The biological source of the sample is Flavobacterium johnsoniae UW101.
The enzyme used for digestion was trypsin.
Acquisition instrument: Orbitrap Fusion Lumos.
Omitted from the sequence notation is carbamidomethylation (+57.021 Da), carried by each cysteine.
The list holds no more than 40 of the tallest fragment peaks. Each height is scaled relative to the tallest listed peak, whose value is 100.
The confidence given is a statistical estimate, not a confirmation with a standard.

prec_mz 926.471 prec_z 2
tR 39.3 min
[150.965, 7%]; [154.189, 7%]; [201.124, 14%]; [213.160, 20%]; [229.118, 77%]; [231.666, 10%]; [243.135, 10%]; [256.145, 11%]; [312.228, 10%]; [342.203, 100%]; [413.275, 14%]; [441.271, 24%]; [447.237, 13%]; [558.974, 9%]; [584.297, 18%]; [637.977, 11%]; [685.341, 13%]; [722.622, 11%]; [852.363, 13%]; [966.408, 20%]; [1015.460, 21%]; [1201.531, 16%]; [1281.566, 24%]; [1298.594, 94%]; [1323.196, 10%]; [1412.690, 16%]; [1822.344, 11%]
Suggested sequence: VELVLPWTDNTHNWK [50%]; or VEIVLPWTDNTHNWK [50%]
I/L variants: identical fragment masses.
Annotation for the first candidate: a2 = 201.124; LV internal = 213.160; b2 = 229.118; EL internal = 243.135; b3 = 342.203; a4 = 413.275; b4 = 441.271; y3 = 447.237; y4 = 584.297; y5 = 685.341; y8 = 1015.460; y9 = 1201.531; y10-NH3 = 1281.566; y10 = 1298.594